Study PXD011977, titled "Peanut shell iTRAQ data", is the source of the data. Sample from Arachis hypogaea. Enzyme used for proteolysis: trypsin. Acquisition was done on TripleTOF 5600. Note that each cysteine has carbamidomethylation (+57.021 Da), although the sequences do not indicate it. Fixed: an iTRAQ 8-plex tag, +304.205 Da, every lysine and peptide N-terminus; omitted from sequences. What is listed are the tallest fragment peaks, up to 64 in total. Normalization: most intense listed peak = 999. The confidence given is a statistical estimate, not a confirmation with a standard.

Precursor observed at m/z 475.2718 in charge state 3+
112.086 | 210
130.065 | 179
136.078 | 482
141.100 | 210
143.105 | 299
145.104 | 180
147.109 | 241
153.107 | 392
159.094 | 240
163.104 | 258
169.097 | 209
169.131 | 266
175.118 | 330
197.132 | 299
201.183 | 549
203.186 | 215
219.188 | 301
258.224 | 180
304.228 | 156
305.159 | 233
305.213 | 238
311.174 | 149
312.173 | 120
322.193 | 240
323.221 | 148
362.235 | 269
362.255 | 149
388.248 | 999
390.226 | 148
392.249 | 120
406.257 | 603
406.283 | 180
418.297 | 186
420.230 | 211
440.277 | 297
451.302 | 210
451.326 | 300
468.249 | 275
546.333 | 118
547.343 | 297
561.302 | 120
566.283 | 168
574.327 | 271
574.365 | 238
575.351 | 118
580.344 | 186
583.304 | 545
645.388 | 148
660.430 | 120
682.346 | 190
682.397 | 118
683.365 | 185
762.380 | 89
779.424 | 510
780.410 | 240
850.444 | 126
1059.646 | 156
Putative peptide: TPAAPVNFFR, firm
Modified residues: only the fixed ones; Theoretical neutral mass: 1422.7926 Da; Precursor error: +0.7 ppm; Explained intensity: 30%; Order not fixed by the main ion series: P2-A3, N7-F8
Annotation:
112.086 | 210 [Imm-R-NH3]
130.065 | 179 [none]
136.078 | 482 [none]
141.100 | 210 [none]
143.105 | 299 [none]
145.104 | 180 [none]
147.109 | 241 [none]
153.107 | 392 [none]
159.094 | 240 [none]
163.104 | 258 [none]
169.097 | 209 [none]
169.131 | 266 [none]
175.118 | 330 [y1+]
197.132 | 299 [none]
201.183 | 549 [none]
203.186 | 215 [none]
219.188 | 301 [none]
258.224 | 180 [none]
304.228 | 156 [none]
305.159 | 233 [y2-NH3+]
305.213 | 238 [intact tag]
311.174 | 149 [int. PVN]
312.173 | 120 [none]
322.193 | 240 [y2+]
323.221 | 148 [none]
362.235 | 269 [none]
362.255 | 149 [none]
388.248 | 999 [none]
390.226 | 148 [y6++]
392.249 | 120 [none]
406.257 | 603 [b1+]
406.283 | 180 [none]
418.297 | 186 [none]
420.230 | 211 [none]
440.277 | 297 [none]
451.302 | 210 [none]
451.326 | 300 [none]
468.249 | 275 [none]
546.333 | 118 [a3+]
547.343 | 297 [none]
561.302 | 120 [none]
566.283 | 168 [y4-NH3+]
574.327 | 271 [none]
574.365 | 238 [b3+]
575.351 | 118 [none]
580.344 | 186 [none]
583.304 | 545 [y4+]
645.388 | 148 [b4+]
660.430 | 120 [none]
682.346 | 190 [y5+]
682.397 | 118 [none]
683.365 | 185 [none]
762.380 | 89 [y6-NH3+]
779.424 | 510 [y6+]
780.410 | 240 [none]
850.444 | 126 [y7+]
1059.646 | 156 [none]